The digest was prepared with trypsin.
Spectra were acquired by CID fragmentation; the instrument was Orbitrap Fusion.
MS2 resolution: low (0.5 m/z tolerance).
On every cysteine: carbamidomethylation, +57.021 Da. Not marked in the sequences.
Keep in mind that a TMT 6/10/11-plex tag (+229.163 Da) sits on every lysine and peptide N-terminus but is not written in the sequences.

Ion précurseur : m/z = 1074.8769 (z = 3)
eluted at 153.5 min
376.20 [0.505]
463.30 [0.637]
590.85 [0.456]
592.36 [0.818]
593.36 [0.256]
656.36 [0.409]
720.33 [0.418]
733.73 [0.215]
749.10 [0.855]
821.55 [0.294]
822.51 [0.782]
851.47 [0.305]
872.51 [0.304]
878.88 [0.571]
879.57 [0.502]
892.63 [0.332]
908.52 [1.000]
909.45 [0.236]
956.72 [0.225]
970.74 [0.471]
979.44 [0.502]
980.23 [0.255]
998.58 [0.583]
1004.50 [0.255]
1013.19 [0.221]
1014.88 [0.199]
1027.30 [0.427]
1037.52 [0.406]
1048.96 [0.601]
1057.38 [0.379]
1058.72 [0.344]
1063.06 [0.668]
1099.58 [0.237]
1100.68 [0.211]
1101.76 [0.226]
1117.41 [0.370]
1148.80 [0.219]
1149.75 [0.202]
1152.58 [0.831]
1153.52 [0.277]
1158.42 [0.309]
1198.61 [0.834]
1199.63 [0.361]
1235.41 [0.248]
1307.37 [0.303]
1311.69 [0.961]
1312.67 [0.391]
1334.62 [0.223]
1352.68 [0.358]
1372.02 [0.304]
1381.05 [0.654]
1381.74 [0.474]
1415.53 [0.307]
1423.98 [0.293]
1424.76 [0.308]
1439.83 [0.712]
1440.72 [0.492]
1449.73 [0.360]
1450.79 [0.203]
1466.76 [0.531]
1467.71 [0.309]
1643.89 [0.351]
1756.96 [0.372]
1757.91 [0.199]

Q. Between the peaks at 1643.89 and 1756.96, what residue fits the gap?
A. Observed difference: 113.07. Matching residue: leucine or isoleucine (L/I). Residue mass: 113.08.

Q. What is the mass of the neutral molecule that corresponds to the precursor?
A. 3221.609 Da, i.e. (m/z − 1.00728) × 3.

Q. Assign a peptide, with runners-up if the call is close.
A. NAADSYFSLLQGFINSLDESTQESK
Estimated confidence: 99%

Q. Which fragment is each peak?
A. y1 at 376.20, y2 at 463.30, y3 at 592.36, y3 M+1 at 593.36, y4 at 720.33, y11^2 at 733.73, b12^2 at 749.10, y5 at 821.55, b13^2 at 822.51, b6 at 851.47, b14^2 at 878.88, y14^2 at 892.63, y6 at 908.52, y6 M+1 at 909.45, y15^2 at 956.72, b16-18^2 at 970.74, b16^2 at 979.44, b7 at 998.58, y16-17^2 or y16-18^2 at 1004.50, y16^2 at 1013.19, b17-18^2 at 1027.30, y7 at 1037.52, y8 at 1152.58, y8 M+1 at 1153.52, b19^2 at 1158.42, b9 at 1198.61, b9 M+1 at 1199.63, b22-18^2 at 1307.37, b10 or y21^2 at 1311.69, y10-18 at 1334.62, y10 at 1352.68, b23^2 at 1381.05, b24^2 at 1423.98, b11 at 1439.83, b11 M+1 at 1440.72, y11 at 1466.76, y11 M+1 at 1467.71, b13 at 1643.89, b14 at 1756.96, b14 M+1 at 1757.91

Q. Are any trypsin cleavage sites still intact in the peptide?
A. It has none.

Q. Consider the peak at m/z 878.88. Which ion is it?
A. m/z 878.88 is due to b14^2, that is, the first 14 residues (NAADSYFSLLQGFI), charge 2+.

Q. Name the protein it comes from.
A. BRO1 domain-containing protein BROX (BROX, Q5VW32), residues 59 to 83.

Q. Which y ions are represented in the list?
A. y1, y2, y3, y4, y5, y6, y7, y8, y10, y11, y14, y15 and y16.